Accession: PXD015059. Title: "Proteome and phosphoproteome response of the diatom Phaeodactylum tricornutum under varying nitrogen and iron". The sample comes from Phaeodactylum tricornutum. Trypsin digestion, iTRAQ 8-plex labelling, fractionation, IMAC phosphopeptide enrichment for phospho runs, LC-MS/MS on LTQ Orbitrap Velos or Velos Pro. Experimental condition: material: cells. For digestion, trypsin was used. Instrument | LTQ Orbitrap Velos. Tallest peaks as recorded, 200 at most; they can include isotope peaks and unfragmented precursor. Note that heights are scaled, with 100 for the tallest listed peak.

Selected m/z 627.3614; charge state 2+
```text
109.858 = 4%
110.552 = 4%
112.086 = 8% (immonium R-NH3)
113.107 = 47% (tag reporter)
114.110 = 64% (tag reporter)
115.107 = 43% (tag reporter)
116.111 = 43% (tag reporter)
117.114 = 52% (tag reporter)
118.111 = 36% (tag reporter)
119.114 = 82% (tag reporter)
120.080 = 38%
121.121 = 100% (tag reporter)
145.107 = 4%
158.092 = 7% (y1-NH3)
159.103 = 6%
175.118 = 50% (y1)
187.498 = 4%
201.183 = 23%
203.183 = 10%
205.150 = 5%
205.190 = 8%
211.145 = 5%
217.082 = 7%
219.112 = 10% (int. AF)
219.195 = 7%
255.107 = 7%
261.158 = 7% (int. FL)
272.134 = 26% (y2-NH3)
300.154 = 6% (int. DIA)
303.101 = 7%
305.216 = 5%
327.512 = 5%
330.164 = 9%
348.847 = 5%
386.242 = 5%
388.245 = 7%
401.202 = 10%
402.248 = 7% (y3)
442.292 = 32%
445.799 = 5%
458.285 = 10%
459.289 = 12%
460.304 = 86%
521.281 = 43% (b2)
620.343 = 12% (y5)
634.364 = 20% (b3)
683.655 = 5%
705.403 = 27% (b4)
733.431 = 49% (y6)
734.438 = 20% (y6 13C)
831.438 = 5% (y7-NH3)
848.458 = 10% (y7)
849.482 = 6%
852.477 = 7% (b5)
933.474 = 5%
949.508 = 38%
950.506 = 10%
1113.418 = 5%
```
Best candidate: [iTRAQ8plex]-TDIAFLNR [0.99]
Formula: C49[13C]7H92N15[15N]O16
Calculated monoisotopic mass: 1252.7082 Da
Explained intensity: 66%
Observed mass: 1252.708 Da